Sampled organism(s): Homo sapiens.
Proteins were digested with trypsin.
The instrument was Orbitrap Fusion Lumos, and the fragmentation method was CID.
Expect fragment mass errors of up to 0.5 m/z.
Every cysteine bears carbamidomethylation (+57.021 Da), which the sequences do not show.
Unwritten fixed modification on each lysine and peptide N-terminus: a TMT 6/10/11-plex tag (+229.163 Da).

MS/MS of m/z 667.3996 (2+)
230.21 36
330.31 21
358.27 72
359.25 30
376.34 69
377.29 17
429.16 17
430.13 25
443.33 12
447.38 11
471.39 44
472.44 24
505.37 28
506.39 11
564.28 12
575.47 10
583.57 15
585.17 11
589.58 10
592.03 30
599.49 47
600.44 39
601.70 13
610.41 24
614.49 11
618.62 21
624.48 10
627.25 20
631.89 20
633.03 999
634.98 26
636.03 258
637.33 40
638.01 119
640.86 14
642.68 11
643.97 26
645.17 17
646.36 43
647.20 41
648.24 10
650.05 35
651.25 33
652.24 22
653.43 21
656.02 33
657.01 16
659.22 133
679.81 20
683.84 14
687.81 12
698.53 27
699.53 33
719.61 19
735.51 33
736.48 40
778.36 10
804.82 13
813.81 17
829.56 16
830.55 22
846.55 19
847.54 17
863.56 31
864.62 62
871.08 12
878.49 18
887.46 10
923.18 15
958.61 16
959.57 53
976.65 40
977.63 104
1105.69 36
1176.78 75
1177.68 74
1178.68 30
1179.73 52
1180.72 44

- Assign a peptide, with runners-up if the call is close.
  1. QIQVMEK - 0.99

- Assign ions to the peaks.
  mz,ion
330.31,a(1)
358.27,b(1)
376.34,y(1)
377.29,y(1)+i
471.39,b(2)
505.37,y(2)
506.39,y(2)+i
599.49,b(3)
659.22,parent-17^2
698.53,b(4)
735.51,y(4)
863.56,y(5)
959.57,y(6)-17
976.65,y(6)

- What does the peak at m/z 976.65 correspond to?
  m/z 976.65: y(6), the last 6 residues (IQVMEK), charge 1+.

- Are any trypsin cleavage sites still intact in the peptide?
  None present.

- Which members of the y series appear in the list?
  y1, y2, y4, y5 and y6.

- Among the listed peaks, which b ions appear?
  b1, b2, b3 and b4.